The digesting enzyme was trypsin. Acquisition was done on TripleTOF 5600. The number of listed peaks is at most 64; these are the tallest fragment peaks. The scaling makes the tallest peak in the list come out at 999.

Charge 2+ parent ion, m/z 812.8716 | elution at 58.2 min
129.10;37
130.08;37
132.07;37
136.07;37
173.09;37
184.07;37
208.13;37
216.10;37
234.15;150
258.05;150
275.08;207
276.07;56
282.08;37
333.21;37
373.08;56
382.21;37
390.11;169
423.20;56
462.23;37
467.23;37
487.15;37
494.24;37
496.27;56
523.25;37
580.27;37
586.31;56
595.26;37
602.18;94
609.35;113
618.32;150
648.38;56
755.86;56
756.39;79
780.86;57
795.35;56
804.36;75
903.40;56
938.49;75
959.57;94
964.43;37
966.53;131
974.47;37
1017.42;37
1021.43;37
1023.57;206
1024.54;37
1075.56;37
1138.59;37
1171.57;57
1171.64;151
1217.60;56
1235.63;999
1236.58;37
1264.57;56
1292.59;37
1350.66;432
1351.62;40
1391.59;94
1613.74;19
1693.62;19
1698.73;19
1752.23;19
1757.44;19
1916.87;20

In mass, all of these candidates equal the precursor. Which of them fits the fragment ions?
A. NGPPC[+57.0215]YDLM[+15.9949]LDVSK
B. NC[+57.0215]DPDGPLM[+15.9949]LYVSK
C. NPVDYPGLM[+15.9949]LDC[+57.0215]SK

B, sequence NC[+57.0215]DPDGPLM[+15.9949]LYVSK. Looking at matched b and y ions, we get 4 for A, 16 for B and 3 for C.

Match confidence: firm, 99%
What each peak is:
234.15: y2
333.21: y3
609.35: y5
756.39: y6
966.53: y8
1023.57: y9
1138.59: y10
1235.63: y11
618.32: y11²⁺
1350.66: y12
755.86: y13²⁺
275.08: b2
390.11: b3
487.15: b4
602.18: b5
1391.59: b12
129.10: y1-H2O
130.08: y1-NH3
1171.64: y11-CH4SO
1217.60: y11-H2O
258.05: b2-NH3
373.08: b3-NH3
804.36: parent-NH3²⁺
136.07: immonium Y